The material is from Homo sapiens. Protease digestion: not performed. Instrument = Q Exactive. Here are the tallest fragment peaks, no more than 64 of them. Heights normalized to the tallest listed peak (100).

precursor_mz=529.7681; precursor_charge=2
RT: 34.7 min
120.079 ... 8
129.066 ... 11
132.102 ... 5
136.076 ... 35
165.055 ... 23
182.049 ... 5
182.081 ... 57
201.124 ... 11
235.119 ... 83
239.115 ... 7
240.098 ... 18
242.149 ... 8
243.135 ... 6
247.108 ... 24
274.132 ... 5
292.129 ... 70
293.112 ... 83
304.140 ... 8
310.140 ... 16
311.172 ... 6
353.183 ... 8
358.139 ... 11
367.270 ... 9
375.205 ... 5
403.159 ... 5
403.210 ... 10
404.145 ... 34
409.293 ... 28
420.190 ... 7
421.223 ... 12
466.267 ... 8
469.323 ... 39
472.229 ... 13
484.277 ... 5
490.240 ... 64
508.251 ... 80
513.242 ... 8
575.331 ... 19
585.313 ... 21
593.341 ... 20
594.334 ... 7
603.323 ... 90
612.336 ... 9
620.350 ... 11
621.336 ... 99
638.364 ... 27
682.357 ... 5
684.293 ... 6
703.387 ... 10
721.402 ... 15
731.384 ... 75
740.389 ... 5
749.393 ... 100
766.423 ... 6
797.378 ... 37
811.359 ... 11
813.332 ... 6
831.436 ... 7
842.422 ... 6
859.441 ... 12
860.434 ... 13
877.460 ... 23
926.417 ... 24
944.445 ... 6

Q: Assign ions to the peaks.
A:
182.081  y1
310.140  y2
235.119  b2
421.223  b4
508.251  b5
621.336  b6
311.172  b6^2
749.393  b7
375.205  b7^2
877.460  b8
292.129  y2-H2O
293.112  y2-NH3
420.190  y3-H2O
304.140  b3-H2O
403.210  b4-H2O
490.240  b5-H2O
603.323  b6-H2O
731.384  b7-H2O
859.441  b8-H2O
860.434  b8-NH3
593.341  a6
721.402  a7
201.124  int SL
242.149  int LQ
484.277  int PSVSL
612.336  int PSVSLQ
136.076  Y immonium

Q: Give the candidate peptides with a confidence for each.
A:
* HPSVSLQQY (prob. 99%)

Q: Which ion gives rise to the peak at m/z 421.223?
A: At m/z 421.223 the ion is b4, which denotes the first 4 residues (HPSV), charge 1+.

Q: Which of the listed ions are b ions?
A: b2, b4, b5, b6, b7 and b8.

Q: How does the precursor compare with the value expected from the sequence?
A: Since the calculated m/z is 529.7669, the error works out to +2.3 ppm.